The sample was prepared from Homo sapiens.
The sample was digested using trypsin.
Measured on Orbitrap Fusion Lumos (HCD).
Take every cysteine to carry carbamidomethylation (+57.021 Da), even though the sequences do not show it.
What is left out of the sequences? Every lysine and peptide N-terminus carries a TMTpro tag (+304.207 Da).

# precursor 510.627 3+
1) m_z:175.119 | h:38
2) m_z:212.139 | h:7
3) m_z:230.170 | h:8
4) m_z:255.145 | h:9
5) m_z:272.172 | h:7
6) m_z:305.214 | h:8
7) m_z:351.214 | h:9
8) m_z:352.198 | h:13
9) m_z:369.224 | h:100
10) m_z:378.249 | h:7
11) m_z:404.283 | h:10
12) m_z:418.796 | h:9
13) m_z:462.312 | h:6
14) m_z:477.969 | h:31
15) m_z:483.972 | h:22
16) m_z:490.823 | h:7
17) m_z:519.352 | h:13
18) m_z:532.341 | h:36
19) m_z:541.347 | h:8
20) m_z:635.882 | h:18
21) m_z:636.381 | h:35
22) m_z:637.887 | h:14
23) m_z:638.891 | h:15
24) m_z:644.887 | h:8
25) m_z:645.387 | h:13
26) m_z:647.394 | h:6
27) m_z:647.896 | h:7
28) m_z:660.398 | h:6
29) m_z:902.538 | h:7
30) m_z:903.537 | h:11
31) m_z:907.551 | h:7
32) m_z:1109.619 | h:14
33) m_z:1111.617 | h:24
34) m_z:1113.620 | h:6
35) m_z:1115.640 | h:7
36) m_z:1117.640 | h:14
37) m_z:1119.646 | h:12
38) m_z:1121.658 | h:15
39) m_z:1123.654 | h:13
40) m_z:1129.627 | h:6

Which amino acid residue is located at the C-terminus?
Arginine, symbol R.

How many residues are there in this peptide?
Length: 8 residues.

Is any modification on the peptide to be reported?
Yes. Reportable: phosphorylation on T5.

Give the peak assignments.
mz,ion
175.12,y1
272.17,y2
369.22,y3
404.28,b1
418.80,b2++
462.31,b3++
490.82,b4++
255.15,y2-NH3
351.21,y3-H2O
352.20,y3-NH3
532.34,b5-H3PO4++
477.97,parent-H3PO4+++
305.21,intact tag

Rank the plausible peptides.
VKSGT(ph)PPR
Confidence in the match: 0.98
Runners-up: nothing close

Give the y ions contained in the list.
y1, y2 and y3.

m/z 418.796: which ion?
At m/z 418.796 the ion is b2++, which denotes the first 2 residues (VK), charge 2+.

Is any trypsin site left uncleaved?
1 left uncut: after K2.